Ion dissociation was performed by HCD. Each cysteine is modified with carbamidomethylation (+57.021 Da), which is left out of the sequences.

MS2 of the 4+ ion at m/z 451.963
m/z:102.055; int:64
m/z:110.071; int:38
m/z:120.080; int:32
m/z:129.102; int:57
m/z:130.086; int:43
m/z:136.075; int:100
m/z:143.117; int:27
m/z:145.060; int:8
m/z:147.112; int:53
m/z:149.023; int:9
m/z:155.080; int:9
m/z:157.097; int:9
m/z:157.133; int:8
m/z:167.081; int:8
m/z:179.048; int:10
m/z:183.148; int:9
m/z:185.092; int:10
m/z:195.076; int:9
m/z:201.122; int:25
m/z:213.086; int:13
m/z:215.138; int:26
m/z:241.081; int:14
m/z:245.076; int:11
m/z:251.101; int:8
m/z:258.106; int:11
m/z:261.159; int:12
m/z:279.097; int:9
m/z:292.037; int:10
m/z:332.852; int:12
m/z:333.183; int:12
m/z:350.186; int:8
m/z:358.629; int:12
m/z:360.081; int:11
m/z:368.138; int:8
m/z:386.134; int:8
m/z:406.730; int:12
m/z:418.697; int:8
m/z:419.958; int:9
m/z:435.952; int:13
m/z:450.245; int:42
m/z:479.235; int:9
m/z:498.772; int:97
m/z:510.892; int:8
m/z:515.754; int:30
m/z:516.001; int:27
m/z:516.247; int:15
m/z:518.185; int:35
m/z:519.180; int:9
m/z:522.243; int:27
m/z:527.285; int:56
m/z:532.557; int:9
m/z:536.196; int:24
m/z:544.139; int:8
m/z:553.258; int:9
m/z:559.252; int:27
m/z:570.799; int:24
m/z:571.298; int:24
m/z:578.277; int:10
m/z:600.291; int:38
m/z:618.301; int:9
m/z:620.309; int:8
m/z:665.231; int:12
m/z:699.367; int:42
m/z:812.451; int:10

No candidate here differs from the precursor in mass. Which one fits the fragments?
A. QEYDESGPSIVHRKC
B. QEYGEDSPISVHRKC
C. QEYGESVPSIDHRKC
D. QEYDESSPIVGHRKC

It's A: QEYDESGPSIVHRKC. Totals of matched b and y ions: 13 for A, 7 for B, 2 for C and 6 for D.

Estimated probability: 99%
Fragment annotation:
102.055	imm E
110.071	imm H
136.075	imm Y
145.060	int. SG
155.080	int. GP
157.097	int. PS-CO
167.081	int. PS-H2O
179.048	y1
185.092	int. PS
201.122	int. SI
241.081	b2-NH3
245.076	int. DE
251.101	int. YD-CO
258.106	b2
279.097	int. YD
332.852	y8+++
333.183	y8+++ 13C
350.186	y5++
406.730	y6++
450.245	y7++
498.772	y8++
518.185	b4-H2O
519.180	b4-NH3
527.285	y9++
536.196	b4
570.799	y10++
571.298	y10++ 13C
665.231	b5
699.367	y5
812.451	y6